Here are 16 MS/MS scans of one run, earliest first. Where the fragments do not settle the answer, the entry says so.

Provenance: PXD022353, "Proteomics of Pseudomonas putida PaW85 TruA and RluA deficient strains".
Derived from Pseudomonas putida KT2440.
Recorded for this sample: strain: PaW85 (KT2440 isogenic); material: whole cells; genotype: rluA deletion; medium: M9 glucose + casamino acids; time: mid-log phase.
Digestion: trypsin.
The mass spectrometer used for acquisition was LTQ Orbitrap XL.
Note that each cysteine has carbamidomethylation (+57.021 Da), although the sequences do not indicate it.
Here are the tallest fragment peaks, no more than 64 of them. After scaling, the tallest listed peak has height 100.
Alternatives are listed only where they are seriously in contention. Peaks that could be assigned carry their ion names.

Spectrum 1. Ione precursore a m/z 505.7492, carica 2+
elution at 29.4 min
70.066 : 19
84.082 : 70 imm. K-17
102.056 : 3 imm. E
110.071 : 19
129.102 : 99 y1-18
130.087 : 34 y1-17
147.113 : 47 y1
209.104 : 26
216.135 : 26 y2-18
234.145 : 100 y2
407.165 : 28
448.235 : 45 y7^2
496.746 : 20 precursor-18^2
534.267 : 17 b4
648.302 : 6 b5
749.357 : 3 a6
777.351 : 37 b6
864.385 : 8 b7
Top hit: DRYVNESK (prob. 0.95)
Modifications: none; Formula: C42H67N13O16; Precursor mass error: +1.0 ppm; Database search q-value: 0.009; Observed mass: 1009.484 Da

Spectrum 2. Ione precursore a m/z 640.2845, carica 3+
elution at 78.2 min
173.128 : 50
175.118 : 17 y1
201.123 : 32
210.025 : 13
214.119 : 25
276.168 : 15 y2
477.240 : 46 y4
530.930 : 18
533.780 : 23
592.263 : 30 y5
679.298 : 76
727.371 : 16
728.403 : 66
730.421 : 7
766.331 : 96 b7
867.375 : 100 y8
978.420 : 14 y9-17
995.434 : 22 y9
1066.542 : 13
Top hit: VSSFSEEASQSSTDSNTR (prob. 0.90)
Modifications: none; Formula: C75H119N23O36; Precursor mass error: +6.7 ppm; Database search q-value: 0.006; Observed mass: 1917.832 Da

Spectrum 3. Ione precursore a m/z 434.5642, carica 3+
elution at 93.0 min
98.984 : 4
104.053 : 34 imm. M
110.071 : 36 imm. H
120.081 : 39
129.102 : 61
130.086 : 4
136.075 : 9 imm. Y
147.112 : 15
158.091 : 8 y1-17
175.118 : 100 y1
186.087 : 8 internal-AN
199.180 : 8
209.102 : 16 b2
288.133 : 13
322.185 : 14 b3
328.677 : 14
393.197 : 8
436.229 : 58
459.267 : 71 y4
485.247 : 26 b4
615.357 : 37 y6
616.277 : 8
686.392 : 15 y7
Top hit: HAIYMAGVANVR (prob. 0.98)
Modifications: none; Formula: C57H92N18O15S; Precursor mass error: -0.2 ppm; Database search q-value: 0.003; Observed mass: 1300.671 Da

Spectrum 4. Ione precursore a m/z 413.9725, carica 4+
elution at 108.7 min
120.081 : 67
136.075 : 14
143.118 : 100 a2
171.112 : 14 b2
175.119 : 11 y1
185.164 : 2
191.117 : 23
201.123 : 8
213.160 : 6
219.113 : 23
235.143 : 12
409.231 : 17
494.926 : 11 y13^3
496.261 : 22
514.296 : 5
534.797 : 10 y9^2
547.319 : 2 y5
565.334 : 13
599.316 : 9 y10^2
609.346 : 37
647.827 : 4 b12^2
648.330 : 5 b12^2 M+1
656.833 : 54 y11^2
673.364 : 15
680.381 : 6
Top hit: GLGLDEVREHTSAIR (prob. 0.85); or GLGLEDVREHTSAIR (prob. 0.10)
Modifications: none; Formula: C69H117N23O24; Precursor mass error: -2.0 ppm; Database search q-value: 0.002; Observed mass: 1651.861 Da

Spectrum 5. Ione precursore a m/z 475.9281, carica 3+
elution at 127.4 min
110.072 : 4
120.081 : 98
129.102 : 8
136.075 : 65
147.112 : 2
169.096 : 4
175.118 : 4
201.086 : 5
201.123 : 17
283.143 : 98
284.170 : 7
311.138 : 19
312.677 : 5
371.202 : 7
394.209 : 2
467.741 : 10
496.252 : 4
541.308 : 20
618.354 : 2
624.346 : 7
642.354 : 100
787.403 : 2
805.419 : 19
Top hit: unknown
Observed mass: 1424.762 Da

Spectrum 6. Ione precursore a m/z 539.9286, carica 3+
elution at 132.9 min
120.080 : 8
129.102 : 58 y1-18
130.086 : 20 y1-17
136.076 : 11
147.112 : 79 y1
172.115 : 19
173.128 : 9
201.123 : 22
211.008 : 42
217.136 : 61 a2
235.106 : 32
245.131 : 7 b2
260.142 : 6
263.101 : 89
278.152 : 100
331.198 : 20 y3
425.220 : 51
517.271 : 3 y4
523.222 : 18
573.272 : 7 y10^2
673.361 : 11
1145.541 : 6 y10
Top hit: MLEVTSTAHMWPSK (prob. 0.90)
Modifications: none; Formula: C71H112N18O21S2; Precursor mass error: -3.2 ppm; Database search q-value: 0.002; Observed mass: 1616.764 Da

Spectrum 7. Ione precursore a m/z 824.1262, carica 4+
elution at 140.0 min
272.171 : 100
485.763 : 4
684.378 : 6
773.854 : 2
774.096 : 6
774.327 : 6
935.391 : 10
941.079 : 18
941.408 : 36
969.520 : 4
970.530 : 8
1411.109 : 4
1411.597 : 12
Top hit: not identified
Observed mass: 3292.476 Da

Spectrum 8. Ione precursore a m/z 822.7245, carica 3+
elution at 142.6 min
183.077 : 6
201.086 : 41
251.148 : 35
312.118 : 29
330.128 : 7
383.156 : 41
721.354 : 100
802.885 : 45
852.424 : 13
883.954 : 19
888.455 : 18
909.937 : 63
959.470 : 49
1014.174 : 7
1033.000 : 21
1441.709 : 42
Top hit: none found
Observed mass: 2465.152 Da

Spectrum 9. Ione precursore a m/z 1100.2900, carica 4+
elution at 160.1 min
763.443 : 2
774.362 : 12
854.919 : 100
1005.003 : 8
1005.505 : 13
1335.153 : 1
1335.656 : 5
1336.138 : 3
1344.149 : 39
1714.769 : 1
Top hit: unidentified
Observed mass: 4397.131 Da

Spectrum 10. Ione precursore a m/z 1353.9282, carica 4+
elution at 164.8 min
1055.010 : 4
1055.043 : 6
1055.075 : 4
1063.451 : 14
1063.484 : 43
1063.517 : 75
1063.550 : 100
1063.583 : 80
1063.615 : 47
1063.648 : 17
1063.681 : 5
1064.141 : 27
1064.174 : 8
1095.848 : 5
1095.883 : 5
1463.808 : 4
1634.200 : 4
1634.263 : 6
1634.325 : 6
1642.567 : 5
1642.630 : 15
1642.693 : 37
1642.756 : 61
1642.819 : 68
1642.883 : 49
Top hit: unidentified
Observed mass: 5411.684 Da

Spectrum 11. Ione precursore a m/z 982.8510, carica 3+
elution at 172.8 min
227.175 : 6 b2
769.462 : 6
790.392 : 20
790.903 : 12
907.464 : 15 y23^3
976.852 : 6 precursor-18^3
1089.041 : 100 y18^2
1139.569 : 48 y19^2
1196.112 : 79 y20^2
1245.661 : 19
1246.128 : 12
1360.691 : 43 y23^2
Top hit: LITEVLTPAWKDGREHLNEVIENNR (prob. 0.90)
Modifications: none; Formula: C129H208N38O41; Precursor mass error: -1.6 ppm; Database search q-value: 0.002; Observed mass: 2945.531 Da

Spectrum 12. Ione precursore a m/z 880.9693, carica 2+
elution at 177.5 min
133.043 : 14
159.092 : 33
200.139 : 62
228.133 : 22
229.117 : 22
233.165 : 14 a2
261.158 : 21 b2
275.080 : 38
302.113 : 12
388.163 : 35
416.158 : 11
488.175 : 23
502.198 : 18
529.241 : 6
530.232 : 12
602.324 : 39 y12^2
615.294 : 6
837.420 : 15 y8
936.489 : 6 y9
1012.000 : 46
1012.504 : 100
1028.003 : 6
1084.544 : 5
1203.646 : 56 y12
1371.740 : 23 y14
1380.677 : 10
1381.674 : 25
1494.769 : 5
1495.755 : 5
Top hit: LFEPAPGLVAVTGYNGR (prob. 0.75); or LFEPAPGIVAVTGYNGR (prob. 0.10)
Observed mass: 1759.924 Da

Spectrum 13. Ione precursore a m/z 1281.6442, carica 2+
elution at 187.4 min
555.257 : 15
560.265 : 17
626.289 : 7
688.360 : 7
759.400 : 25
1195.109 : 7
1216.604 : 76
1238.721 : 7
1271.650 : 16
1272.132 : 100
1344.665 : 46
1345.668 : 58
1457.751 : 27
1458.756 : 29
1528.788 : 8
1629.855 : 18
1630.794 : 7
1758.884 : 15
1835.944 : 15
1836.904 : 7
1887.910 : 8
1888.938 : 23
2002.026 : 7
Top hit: unidentified
Observed mass: 2561.274 Da

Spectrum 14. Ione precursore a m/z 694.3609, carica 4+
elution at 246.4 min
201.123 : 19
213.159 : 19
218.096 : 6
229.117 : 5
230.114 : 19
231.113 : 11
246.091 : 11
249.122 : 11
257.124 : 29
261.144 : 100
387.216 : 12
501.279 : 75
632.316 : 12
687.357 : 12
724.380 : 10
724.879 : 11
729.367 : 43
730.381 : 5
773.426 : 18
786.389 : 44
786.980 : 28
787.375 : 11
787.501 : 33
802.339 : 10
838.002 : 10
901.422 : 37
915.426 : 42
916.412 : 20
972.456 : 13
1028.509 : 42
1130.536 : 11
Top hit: no peptide assigned
Observed mass: 2773.414 Da

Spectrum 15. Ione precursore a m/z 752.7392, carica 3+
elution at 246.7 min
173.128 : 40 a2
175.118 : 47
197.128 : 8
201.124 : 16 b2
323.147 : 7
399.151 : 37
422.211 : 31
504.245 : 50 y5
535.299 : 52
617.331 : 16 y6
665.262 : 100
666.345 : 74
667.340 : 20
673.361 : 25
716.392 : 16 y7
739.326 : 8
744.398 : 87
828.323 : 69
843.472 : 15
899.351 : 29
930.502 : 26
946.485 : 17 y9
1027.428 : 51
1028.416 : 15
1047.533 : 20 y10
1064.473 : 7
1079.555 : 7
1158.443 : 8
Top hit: SLPNVNVITSALTTEVLGNGEK (prob. 0.90)
Modifications: none; Formula: C97H166N26O35; Precursor mass error: -2.3 ppm; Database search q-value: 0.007; Observed mass: 2255.196 Da

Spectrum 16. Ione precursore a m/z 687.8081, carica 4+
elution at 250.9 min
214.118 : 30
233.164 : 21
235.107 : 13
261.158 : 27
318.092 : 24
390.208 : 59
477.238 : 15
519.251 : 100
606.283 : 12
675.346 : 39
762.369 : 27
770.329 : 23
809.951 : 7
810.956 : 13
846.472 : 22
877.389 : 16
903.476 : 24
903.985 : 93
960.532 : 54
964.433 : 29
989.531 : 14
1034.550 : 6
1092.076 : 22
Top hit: not identified
Observed mass: 2747.203 Da